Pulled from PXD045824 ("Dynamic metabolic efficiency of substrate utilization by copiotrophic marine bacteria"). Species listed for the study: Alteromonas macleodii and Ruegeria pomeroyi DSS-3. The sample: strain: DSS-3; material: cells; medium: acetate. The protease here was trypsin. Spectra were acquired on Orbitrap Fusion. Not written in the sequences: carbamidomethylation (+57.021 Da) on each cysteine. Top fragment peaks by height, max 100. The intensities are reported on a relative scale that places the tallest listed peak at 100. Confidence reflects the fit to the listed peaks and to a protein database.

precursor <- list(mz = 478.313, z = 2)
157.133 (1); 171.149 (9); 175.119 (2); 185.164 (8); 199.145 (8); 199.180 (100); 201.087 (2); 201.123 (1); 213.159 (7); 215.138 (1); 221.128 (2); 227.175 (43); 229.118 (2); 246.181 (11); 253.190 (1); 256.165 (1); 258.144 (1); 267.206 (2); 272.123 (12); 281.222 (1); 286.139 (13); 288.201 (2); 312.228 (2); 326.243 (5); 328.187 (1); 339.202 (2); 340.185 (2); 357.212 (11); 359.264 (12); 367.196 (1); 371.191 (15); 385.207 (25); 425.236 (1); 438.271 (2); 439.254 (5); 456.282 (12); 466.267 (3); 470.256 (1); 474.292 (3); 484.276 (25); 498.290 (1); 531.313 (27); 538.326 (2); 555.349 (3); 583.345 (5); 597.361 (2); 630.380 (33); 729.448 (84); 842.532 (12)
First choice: IIVVGDLVK
Confidence in the match: 99%
Molecular formula: C45H82N10O12; Explained intensity: 85%; From protein: Uncharacterized protein (SPO1220, Q5LU38); Taxon: Ruegeria pomeroyi
Labelled peaks:
| m/z | ion |
|---|---|
| 199.180 | a2 |
| 729.448 | y7 |
| 227.175 | b2 |
| 630.380 | y6 |
| 531.313 | y5 |
| 385.207 | int. VGDL |
| 371.191 | int. VVGD |
| 286.139 | int. GDL |
| 272.123 | int. VGD |
| 456.282 | y4-H2O |
| 359.264 | y3 |
| 842.532 | y8 |
| 246.181 | y2 |
| 171.149 | int. VV-CO |
| 199.145 | int. VV |
| 185.164 | int. IV-CO |
| 213.159 | int. IV |
| 326.243 | b3 |
| 474.292 | y4 |
| 312.228 | int. IVV |
| 229.118 | int. DL |
| 597.361 | b6 |
| 328.187 | int. DLV |
| 256.165 | int. VVG |
| 201.123 | int. DL-CO |